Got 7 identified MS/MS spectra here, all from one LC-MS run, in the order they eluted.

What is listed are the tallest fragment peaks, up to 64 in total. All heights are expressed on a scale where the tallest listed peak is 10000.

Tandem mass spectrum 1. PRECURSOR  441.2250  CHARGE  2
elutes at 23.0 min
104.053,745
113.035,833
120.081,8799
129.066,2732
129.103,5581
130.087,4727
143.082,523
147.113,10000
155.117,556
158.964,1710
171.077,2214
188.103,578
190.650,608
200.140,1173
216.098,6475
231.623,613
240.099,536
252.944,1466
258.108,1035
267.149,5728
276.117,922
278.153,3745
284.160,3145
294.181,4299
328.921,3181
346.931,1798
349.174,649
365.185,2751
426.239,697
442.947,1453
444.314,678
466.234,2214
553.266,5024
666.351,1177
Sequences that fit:
* TNISTSMK, 99%
Order not shown by the fragments: T1-N2
Peak annotations: 104.05 imm(M), 129.10 y1-18, 130.09 y1-17, 147.11 y1, 188.10 a2, 216.10 b2, 258.11 int STS-18, 276.12 int STS, 278.15 y2, 365.19 y3, 466.23 y4, 553.27 y5, 666.35 y6

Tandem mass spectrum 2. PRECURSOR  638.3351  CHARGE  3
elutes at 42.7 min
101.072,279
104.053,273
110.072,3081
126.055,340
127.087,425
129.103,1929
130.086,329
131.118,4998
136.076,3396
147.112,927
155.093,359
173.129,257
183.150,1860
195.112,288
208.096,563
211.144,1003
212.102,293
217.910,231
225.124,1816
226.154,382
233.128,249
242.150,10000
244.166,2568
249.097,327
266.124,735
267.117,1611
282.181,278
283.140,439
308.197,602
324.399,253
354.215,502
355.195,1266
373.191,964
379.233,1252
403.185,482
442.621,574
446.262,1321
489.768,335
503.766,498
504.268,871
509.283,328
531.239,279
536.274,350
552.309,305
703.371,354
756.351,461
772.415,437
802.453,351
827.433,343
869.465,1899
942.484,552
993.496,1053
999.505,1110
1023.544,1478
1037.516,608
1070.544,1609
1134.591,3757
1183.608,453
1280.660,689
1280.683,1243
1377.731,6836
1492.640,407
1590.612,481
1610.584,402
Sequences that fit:
* LQMYPPLAGPAGAHHQPK, 99%
Order not shown by the fragments: L1-Q2, P6-L7, P10-H14, H15-Q16
Peak annotations: 101.07 imm(Q), 104.05 imm(M), 110.07 imm(H), 129.10 y1-18, 130.09 y1-17, 136.08 imm(Y), 147.11 y1, 183.15 int PL-28, 195.11 int PP, 211.14 int PL, 225.12 b2-17, 226.15 y2-18, 242.15 b2, 244.17 y2, 266.12 int HQ, 282.18 int PLA, 283.14 int GPAG, 308.20 int PPL, 354.22 y3-18, 355.20 y3-17, 373.19 b3, 379.23 int PPLA, 403.19 int HHQ, 509.28 y4, 942.48 y9, 999.51 y10, 1070.54 y11, 1280.68 y13, 1377.73 y14

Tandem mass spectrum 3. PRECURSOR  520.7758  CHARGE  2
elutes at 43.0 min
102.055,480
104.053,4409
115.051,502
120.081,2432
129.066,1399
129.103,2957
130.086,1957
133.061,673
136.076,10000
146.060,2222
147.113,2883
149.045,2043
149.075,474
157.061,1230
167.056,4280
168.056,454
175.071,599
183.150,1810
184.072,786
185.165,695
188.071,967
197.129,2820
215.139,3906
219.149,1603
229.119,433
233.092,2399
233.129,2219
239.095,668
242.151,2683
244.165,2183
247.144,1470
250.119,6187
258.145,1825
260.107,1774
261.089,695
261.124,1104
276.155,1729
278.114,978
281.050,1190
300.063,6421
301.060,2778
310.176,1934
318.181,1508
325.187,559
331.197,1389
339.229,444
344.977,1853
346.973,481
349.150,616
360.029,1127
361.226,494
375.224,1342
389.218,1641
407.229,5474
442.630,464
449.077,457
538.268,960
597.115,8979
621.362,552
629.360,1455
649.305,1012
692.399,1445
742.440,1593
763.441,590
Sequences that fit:
* NYAAVFVEK, 99%
Order not shown by the fragments: N1-Y2, V5-F6
Peak annotations: 102.06 imm(E), 120.08 imm(F), 129.10 y1-18, 130.09 y1-17, 136.08 imm(Y), 147.11 y1, 242.15 int AAV, 250.12 a2, 258.15 y2-18, 260.11 b2-18, 261.09 b2-17, 276.16 y2, 278.11 b2, 318.18 int AVF, 349.15 b3, 375.22 y3, 389.22 int AAVF, 621.36 y5, 649.31 b6-17, 692.40 y6, 763.44 y7

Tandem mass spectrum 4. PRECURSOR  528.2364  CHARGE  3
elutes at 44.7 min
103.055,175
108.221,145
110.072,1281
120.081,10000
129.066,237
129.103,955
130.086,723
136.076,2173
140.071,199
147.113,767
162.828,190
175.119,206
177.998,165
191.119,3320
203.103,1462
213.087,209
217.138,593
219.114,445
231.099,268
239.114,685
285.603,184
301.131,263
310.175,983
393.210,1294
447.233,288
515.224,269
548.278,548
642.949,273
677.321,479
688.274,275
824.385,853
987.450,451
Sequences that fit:
* AFTEM(+15.99)YFETHYK, 99%
Order not shown by the fragments: A1-F2, T3-M5
Peak annotations: 110.07 imm(H), 120.08 imm(F), 129.10 y1-18, 130.09 y1-17, 136.08 imm(Y), 147.11 y1, 191.12 a2, 219.11 b2, 239.11 int TH, 310.18 y2, 447.23 y3, 515.22 int FETH, 548.28 y4, 677.32 y5, 824.39 y6, 987.45 y7

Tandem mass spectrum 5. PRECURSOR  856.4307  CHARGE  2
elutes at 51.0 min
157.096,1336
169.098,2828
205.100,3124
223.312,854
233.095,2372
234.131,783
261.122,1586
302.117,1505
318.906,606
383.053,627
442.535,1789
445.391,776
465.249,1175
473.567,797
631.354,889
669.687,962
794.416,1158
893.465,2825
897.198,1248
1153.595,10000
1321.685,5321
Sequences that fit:
* TMSAPAPYVYTGINAR, 90%
Order not shown by the fragments: T1-M2, S3-A4, P5-A6, P7-V9, T11-R16
Peak annotations: 169.10 int AP, 205.10 a2, 233.10 b2, 261.12 int PY, 302.12 b3-18, 631.35 y6, 794.42 y7, 1153.60 y10, 1321.69 y12

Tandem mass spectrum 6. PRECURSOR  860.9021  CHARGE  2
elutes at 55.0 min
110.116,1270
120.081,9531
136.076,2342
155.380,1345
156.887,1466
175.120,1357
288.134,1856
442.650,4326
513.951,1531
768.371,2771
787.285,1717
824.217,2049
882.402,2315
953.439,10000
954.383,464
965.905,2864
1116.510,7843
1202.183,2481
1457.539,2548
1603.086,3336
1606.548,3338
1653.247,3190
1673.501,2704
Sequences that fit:
* ADFGTLYANAASSYNR, 90%
Order not shown by the fragments: A1-L6, Y7-A8, A10-N15
Peak annotations: 120.08 imm(F), 136.08 imm(Y), 175.12 y1, 882.40 y8, 953.44 b9, 1116.51 y10

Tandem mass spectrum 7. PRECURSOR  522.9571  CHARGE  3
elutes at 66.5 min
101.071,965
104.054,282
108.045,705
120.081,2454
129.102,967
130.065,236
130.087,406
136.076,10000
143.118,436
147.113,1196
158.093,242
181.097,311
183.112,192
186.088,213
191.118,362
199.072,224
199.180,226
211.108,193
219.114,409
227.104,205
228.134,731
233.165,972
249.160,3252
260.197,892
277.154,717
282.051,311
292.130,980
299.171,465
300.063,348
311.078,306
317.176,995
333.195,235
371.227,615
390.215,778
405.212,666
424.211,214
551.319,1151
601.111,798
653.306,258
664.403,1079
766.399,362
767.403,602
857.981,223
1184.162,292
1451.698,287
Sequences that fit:
* LNAFADTGILYQLK, 90%
Order not shown by the fragments: L1-N2, F4-I9, Y11-Q12
Peak annotations: 101.07 imm(Q), 120.08 imm(F), 129.10 y1-18, 130.09 y1-17, 136.08 imm(Y), 147.11 y1, 158.09 int NA-28, 186.09 int NA, 191.12 int AF-28, 211.11 b2-17, 219.11 int AF, 228.13 b2, 249.16 int LY-28, 260.20 y2, 277.15 int LY, 292.13 int YQ, 299.17 b3, 371.23 y3-17, 405.21 int LYQ, 551.32 y4, 664.40 y5

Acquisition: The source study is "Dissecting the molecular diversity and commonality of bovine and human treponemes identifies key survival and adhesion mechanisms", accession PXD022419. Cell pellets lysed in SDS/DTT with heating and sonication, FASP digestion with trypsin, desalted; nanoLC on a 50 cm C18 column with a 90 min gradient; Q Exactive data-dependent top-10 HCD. Sample conditions: material: cell pellet. The peptides result from digestion with trypsin. Instrument = Q Exactive.